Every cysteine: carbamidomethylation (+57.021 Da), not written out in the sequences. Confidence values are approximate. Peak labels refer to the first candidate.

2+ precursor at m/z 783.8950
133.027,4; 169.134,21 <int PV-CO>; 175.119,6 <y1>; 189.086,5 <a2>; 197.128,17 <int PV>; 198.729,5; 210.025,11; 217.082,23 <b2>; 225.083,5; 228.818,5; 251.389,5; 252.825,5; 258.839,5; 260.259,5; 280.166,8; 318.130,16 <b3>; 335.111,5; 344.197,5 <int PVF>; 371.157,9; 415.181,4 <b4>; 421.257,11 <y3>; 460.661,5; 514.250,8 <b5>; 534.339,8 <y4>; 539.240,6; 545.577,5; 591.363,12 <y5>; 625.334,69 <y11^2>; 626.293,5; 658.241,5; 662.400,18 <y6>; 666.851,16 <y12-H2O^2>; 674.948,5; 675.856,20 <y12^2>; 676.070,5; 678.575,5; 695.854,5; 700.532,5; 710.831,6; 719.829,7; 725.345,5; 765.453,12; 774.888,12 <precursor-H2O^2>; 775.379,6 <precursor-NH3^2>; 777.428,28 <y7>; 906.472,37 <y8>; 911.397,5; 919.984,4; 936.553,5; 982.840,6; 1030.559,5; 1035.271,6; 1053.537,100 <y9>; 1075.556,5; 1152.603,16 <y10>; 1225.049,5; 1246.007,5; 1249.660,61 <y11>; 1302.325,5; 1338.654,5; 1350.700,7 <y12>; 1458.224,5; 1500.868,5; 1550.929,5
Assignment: TDTPVFEDAGLFVR
Estimated confidence: firm
Also possible: none close
Modified residues: none | Theoretical neutral mass: 1565.7726 Da | Intensity explained: 70% | Bonds covered: 11 of 13 | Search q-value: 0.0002 | Source protein: Histidine--tRNA ligase (hisS, Q3ZWB6) | Taxon: Dehalococcoides mccartyi | Neutral mass: 1565.775 Da

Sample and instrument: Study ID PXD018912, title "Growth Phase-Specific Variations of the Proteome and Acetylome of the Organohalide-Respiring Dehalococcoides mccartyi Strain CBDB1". Sample source (organism): Dehalococcoides mccartyi CBDB1. Conditions of this sample: strain: CBDB1; material: cells; medium: carbonate-buffered synthetic medium with acetate, hydrogen and 1,2,3-trichlorobenzene. The proteins underwent trypsin digestion.